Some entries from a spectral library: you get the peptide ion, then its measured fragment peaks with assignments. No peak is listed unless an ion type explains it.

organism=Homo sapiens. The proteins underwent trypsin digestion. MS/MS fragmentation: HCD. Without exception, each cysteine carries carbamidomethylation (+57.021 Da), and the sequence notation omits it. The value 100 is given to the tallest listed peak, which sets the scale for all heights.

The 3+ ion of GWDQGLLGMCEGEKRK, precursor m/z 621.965
101.0708 17 imm. Q
129.1021 65 y1-H2O
143.1175 13 internal-GL-CO
147.1121 13 y1
159.0915 16 imm. W
171.1126 6 internal-GL
216.1127 100 a2
244.1093 80 b2
301.1131 26 internal-DQG
359.1337 20 b3
414.1949 11 internal-DQGL
431.3080 11 y3
453.7270 6 y7(2+)
547.7561 29 y9(2+)
604.2939 30 y10(2+)
617.3706 13 y5
660.8354 13 y11(2+)
689.3509 68 y12(2+)
744.3875 13 y13-H2O(2+)
744.8705 38 y13-NH3(2+)
746.4018 12 y6
753.3732 32 y13(2+)
802.3873 11 y14-NH3(2+)
810.8906 81 y14(2+)
811.3945 91 y14(2+) M+1
906.4479 13 y7
1094.5057 39 y9
1207.5784 18 y10
Certainty: confident, 99%